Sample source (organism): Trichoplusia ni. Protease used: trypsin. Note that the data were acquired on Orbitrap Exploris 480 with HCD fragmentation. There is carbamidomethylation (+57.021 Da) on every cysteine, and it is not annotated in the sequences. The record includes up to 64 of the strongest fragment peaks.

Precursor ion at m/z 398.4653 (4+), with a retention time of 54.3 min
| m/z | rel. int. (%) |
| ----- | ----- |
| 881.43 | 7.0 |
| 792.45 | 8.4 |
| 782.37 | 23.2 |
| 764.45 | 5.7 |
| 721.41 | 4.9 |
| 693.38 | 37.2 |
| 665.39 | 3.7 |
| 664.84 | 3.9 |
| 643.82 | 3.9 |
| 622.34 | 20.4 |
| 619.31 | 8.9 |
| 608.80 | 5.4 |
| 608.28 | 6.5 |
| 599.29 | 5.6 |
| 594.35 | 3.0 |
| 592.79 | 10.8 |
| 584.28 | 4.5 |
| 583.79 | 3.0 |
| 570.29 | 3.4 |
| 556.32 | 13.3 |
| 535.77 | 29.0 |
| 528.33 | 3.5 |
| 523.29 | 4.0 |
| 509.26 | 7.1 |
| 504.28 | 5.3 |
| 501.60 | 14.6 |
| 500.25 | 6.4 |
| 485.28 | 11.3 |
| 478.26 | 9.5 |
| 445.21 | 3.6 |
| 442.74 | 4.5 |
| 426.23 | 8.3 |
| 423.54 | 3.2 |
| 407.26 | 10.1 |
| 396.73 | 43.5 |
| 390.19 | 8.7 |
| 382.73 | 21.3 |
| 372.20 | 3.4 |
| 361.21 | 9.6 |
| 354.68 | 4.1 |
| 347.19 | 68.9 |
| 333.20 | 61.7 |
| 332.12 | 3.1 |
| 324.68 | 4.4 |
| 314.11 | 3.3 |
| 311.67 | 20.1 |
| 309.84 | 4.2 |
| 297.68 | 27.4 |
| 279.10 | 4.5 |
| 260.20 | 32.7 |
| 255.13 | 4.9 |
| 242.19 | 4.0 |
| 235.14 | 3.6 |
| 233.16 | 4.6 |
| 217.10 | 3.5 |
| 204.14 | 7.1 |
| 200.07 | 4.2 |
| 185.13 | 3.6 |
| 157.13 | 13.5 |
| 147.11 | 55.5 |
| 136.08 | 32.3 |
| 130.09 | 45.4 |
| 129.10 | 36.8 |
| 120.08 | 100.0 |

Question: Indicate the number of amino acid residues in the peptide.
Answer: Number of residues: 13.

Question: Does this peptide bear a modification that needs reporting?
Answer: No, none to report.

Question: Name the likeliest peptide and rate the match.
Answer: ALRSQHVYDNFLK [high, 99%]

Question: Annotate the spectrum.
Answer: 120.08 is imm F, 129.10 is y1-H2O, 130.09 is y1-NH3, 136.08 is imm Y, 147.11 is y1, 157.13 is a2, 185.13 is b2, 204.14 is y3++, 242.19 is y2-H2O, 260.20 is y2, 279.10 is int(YD), 347.19 is b6++, 372.20 is int(RSQ), 396.73 is b7++, 407.26 is y3, 478.26 is b8++, 485.28 is int(LRSQ), 504.28 is y4-NH3, 509.26 is y8-H2O++, 528.33 is a5, 535.77 is b9++, 556.32 is b5, 583.79 is b10-H2O++, 584.28 is b10-NH3++, 592.79 is b10++, 619.31 is y5-NH3, 665.39 is a6, 693.38 is b6, 764.45 is a7, 782.37 is y6-NH3, 792.45 is b7, 881.43 is y7-NH3

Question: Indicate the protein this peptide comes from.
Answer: Paired amphipathic helix protein Sin3b (LOC113504319, A0A7E5WQC9), residues 560 to 572 (shared; other genes: 1).